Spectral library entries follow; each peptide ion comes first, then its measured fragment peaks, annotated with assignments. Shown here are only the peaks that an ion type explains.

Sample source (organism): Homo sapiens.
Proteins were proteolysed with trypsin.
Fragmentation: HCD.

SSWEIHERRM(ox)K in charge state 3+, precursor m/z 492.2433
Masse 650.830 Int. 999 <y9^2>
Masse 557.792 Int. 987 <y8^2>
Masse 618.834 Int. 757 <y9-CH4SO^2>
Masse 159.091 Int. 556 <imm. W>
Masse 694.349 Int. 516 <y10^2>
Masse 147.076 Int. 513 <a2>
Masse 175.071 Int. 318 <b2>
Masse 129.102 Int. 315 <y1-H2O>
Masse 110.071 Int. 297 <imm. H>
Masse 147.112 Int. 189 <y1>
Masse 525.796 Int. 177 <y8-CH4SO^2>
Masse 130.085 Int. 147 <y1-NH3>
Masse 102.054 Int. 122 <imm. E>
Masse 685.352 Int. 118 <y10-H2O^2>
Masse 664.816 Int. 103 <b10^2>
Masse 549.785 Int. 97 <y8-NH3^2 13C>
Masse 450.242 Int. 95 <y3>
Masse 549.279 Int. 89 <y8-NH3^2>
Confidence in the match: 0.99

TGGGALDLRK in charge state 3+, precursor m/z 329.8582
Masse 416.298 Int. 999 <y3>
Masse 531.325 Int. 979 <y4>
Masse 644.410 Int. 482 <y5>
Masse 129.102 Int. 481 <y1-H2O>
Masse 147.113 Int. 429 <y1>
Masse 172.072 Int. 358 <int(GGG)>
Masse 130.086 Int. 292 <y1-NH3>
Masse 322.708 Int. 231 <y5^2>
Masse 243.109 Int. 172 <int(GGGA)>
Masse 131.082 Int. 164 <a2>
Masse 141.066 Int. 151 <b2-H2O>
Masse 115.050 Int. 145 <int(GG)>
Masse 159.077 Int. 140 <b2>
Masse 386.738 Int. 129 <y7^2>
Masse 157.134 Int. 127 <int(AL-CO)>
Masse 715.447 Int. 120 <y6>
Masse 303.214 Int. 120 <y2>
Masse 186.088 Int. 118 <int(GGA)>
Masse 358.227 Int. 110 <y6^2>
Masse 208.653 Int. 104 <y3^2>
Masse 772.468 Int. 103 <y7>
Masse 415.249 Int. 102 <y8^2>
Masse 198.088 Int. 100 <b3-H2O>
Masse 513.315 Int. 85 <y4-H2O>
Masse 286.188 Int. 70 <y2-NH3>
Masse 385.220 Int. 69 <int(DLR)>
Masse 399.271 Int. 67 <y3-NH3>
Masse 201.124 Int. 66 <int(LD-CO)>
Masse 229.119 Int. 65 <int(LD)>
Masse 514.296 Int. 60 <y4-NH3>
Masse 270.193 Int. 56 <int(LR)>
Masse 326.146 Int. 56 <b5-H2O>
Masse 273.120 Int. 54 <b4>
Masse 129.066 Int. 51 <int(GA)>
Masse 443.759 Int. 51 <y9^2>
Masse 185.129 Int. 47 <int(AL)>
Masse 344.157 Int. 39 <b5>
Masse 255.109 Int. 38 <b4-H2O>
Confidence in the match: 0.99

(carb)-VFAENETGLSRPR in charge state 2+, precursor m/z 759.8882
Masse 751.375 Int. 999 <parent-NH3^2>
Masse 120.081 Int. 630 <imm. F>
Masse 290.150 Int. 581 <b2>
Masse 272.172 Int. 371 <y2>
Masse 688.851 Int. 352 <y12^2>
Masse 515.275 Int. 289 <y9^2>
Masse 393.733 Int. 242 <y7^2>
Masse 361.188 Int. 232 <b3>
Masse 769.430 Int. 229 <y7-NH3>
Masse 1012.522 Int. 228 <y9-NH3>
Masse 1141.558 Int. 218 <y10-NH3>
Masse 143.082 Int. 216 <b1>
Masse 175.119 Int. 190 <y1>
Masse 786.457 Int. 189 <y7>
Masse 1212.599 Int. 188 <y11-NH3>
Masse 1229.625 Int. 178 <y11>
Masse 898.477 Int. 163 <y8-NH3>
Masse 668.386 Int. 145 <y6-NH3>
Masse 750.887 Int. 141 <parent-H2O^2>
Masse 1359.667 Int. 136 <y12-NH3>
Masse 615.317 Int. 134 <y11^2>
Masse 498.277 Int. 132 <y4-NH3>
Masse 1029.551 Int. 130 <y9>
Masse 579.798 Int. 123 <y10^2>
Masse 244.093 Int. 117 <int(EN)>
Masse 201.123 Int. 106 <int(LS)>
Masse 219.113 Int. 97 <int(FA)>
Masse 685.411 Int. 96 <y6>
Masse 191.118 Int. 80 <int(FA-CO)>
Masse 458.255 Int. 76 <y8^2>
Masse 348.157 Int. 76 <int(FAE)>
Masse 1158.594 Int. 70 <y10>
Masse 216.098 Int. 69 <int(EN-CO)>
Masse 915.503 Int. 68 <y8>
Masse 611.363 Int. 66 <y5-NH3>
Masse 201.087 Int. 66 <int(AE)>
Confidence in the match: 0.99

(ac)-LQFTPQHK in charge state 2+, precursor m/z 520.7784
Masse 128.107 Int. 999 <a1>
Masse 509.284 Int. 556 <y4>
Masse 284.160 Int. 387 <b2>
Masse 129.103 Int. 320 <y1-H2O>
Masse 610.329 Int. 249 <y5>
Masse 868.436 Int. 235 <y7-NH3>
Masse 147.113 Int. 221 <y1>
Masse 885.459 Int. 188 <y7>
Masse 110.071 Int. 186 <imm. H>
Masse 120.081 Int. 171 <imm. F>
Masse 256.166 Int. 156 <a2>
Masse 101.071 Int. 150 <imm. Q>
Masse 739.397 Int. 127 <y6-H2O>
Masse 266.153 Int. 116 <b2-H2O>
Masse 130.087 Int. 106 <y1-NH3>
Masse 434.227 Int. 104 <y7-H2O^2>
Masse 226.118 Int. 90 <int(PQ)>
Masse 431.231 Int. 78 <b3>
Masse 379.207 Int. 76 <y6^2>
Masse 434.721 Int. 60 <y7-NH3^2>
Masse 491.275 Int. 59 <y4-H2O>
Masse 443.234 Int. 57 <y7^2>
Masse 412.233 Int. 53 <y3>
Masse 255.146 Int. 48 <y4^2>
Masse 511.775 Int. 47 <parent-H2O^2>
Confidence in the match: 0.99